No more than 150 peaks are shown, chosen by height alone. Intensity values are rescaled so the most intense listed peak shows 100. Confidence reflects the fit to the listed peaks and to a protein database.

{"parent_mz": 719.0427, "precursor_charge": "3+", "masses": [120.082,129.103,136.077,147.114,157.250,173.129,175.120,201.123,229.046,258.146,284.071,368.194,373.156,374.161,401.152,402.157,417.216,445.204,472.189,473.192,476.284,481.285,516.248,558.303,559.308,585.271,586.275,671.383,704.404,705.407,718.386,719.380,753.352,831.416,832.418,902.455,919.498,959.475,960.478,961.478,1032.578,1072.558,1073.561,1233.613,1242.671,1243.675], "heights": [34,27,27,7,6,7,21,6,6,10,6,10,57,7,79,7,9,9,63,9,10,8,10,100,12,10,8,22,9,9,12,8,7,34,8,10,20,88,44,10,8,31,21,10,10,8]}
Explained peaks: 175.120 -> y1 +R | 558.303 -> y6 | 671.383 -> y7 +L | 831.416 -> y8 +C[Carbamidomethyl] | 902.455 -> y9 +A | 959.475 -> y10 +G | 1072.558 -> y11 +L | 1242.671 -> y13 +GL | 401.152 -> b4 | 472.189 -> b5 +A | 585.271 -> b6 +L | 284.071 -> b3-H2O | 753.352 -> b8-H2O | 373.156 -> a4 | 173.129 -> internal-LS-CO | 201.123 -> internal-LS | 258.146 -> internal-TGV | 374.161 -> a4+i | 402.157 -> b4+i | 473.192 -> b5+i | 559.308 -> y6+i | 586.275 -> b6+i | 832.418 -> y8+i | 960.478 -> y10+i | 961.478 -> y10+2i | 1073.561 -> y11+i | 1243.675 -> y13+i
Rank 1: C[Pyro-carbamidomethyl]TGVALSVAAGLLGAC[Carbamidomethyl]LPGTGAR (0.70)

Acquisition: The origin of the sample is Arabidopsis thaliana. Digestion was done with trypsin. These spectra were measured on Q Exactive.